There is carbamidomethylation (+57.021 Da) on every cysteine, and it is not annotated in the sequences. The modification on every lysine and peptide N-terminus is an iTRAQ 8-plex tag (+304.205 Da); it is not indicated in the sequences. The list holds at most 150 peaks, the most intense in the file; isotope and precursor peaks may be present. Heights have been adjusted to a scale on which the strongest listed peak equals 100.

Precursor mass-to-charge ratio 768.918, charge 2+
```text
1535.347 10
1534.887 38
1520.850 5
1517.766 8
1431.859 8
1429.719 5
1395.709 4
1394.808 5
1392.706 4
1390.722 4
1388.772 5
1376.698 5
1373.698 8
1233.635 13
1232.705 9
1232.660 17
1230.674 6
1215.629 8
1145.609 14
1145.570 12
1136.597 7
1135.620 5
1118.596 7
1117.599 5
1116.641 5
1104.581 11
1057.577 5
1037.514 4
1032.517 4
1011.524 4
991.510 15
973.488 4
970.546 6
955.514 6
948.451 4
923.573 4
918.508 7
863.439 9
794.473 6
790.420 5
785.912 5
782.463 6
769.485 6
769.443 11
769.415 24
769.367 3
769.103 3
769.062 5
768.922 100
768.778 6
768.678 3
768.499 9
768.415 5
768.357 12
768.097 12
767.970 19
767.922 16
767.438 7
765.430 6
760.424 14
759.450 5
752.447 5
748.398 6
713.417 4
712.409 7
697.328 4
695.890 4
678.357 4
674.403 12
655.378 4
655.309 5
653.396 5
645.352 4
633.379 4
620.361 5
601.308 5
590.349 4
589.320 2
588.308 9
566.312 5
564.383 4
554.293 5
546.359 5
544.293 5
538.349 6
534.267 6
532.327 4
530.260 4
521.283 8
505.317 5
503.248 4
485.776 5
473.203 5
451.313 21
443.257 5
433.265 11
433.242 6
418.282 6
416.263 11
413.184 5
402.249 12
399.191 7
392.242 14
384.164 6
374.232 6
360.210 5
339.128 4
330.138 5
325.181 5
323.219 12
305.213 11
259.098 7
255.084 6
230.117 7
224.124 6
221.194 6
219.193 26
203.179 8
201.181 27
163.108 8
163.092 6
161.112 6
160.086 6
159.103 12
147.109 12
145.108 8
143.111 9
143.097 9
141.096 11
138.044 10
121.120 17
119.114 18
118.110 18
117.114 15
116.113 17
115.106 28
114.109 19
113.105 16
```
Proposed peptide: QLQFQADINR
Est. probability: 95%
Chemical formula: C60[13C]7H109N20[15N]O20
Calculated mass: 1535.8363 Da
Explained intensity: 31%
Bonds covered: 5 of 9
Residues the ladder does not order: F4-Q5, A6-D7, I8-R10
Assignments: {"768.922": "precursor^2", "115.106": "reporter", "114.109": "reporter", "119.114": "reporter", "118.110": "reporter", "121.120": "reporter", "116.113": "reporter", "113.105": "reporter", "117.114": "reporter", "991.510": "y(8)", "760.424": "precursor-NH3^2", "402.249": "y(3)", "674.403": "b(3)", "305.213": "intact tag", "433.265": "b(1)", "1104.581": "y(9)", "588.308": "y(5)", "863.439": "y(7)", "1118.596": "b(7)-NH3", "1230.674": "b(8)-H2O", "1135.620": "b(7)", "546.359": "b(2)", "1117.599": "b(7)-H2O", "973.488": "y(8)-H2O"}

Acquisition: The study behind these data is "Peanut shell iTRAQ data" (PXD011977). The sample was sourced from Arachis hypogaea. Experimental condition: run type: fraction series; material: shell; extract: high-pH reversed-phase peptide fraction; itraq channels: mixed treatment conditions. The proteins had been digested by trypsin. What were the spectra measured on? TripleTOF 5600.